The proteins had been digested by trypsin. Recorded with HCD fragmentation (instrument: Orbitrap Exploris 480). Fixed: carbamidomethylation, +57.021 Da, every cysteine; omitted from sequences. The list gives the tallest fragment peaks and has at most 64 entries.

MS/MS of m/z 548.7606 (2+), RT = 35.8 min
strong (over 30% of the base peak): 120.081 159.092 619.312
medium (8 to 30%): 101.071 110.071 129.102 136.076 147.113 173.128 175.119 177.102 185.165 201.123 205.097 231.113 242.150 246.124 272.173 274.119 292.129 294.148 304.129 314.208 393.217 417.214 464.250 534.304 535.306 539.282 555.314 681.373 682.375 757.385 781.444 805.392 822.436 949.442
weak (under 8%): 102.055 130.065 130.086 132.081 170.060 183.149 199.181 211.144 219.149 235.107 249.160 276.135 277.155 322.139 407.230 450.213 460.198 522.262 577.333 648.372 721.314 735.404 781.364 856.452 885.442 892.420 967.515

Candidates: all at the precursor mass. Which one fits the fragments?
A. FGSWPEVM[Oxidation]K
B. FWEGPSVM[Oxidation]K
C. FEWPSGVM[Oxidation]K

The peptide is FGSWPEVM[Oxidation]K (A).

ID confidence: firm, 99%
Matched peaks:
- y1, 147.11
- y2, 294.15
- y3, 393.22
- y4, 522.26
- y5, 619.31
- y6, 805.39
- y7, 892.42
- y8, 949.44
- b2, 205.10
- b3, 292.13
- y1-H2O, 129.10
- y1-NH3, 130.09
- y5-CH4SO, 555.31
- y8-CH4SO, 885.44
- b3-H2O, 274.12
- b4-H2O, 460.20
- a2, 177.10
- immonium E, 102.06
- immonium F, 120.08
- immonium W, 159.09